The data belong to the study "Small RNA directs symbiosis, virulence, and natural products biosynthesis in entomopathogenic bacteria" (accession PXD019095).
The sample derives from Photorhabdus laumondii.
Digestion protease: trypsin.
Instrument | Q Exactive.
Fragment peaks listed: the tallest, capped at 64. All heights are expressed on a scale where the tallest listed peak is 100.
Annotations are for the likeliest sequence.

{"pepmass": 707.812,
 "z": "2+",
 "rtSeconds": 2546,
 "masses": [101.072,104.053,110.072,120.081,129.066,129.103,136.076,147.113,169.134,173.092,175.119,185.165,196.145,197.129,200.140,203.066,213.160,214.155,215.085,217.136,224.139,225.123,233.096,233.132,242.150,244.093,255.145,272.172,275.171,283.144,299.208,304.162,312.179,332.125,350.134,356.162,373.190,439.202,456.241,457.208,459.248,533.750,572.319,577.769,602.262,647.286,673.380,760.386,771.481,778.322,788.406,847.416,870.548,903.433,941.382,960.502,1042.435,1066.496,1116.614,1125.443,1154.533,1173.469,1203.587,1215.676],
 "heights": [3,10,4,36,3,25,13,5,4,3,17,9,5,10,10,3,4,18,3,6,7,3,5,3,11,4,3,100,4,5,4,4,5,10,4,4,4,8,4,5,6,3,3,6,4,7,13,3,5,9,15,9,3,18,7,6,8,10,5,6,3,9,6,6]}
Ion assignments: 175.12 -> y1+ +R; 272.17 -> y2+ +P; 647.29 -> y5+ +MED; 778.32 -> y6+ +M; 941.38 -> y7+ +Y; 1042.44 -> y8+ +T; 1173.47 -> y9+ +M; 242.15 -> b2+ +QL; 373.19 -> b3+ +M; 255.15 -> y2-NH3+; 224.14 -> b2-H2O+; 225.12 -> b2-NH3+; 356.16 -> b3-NH3+; 457.21 -> b4-NH3+; 1125.44 -> b9-H2O+; 101.07 -> a1+; 214.16 -> a2+; 215.09 -> int. MT-H2O; 233.10 -> int. MT; 104.05 -> imm M; 136.08 -> imm Y
Proposed sequence: QLMTYMMEDPR
ID confidence: 0.99
Alternative assignments: none close
Formula: C59H95N15O19S3
Intensity explained: 45%
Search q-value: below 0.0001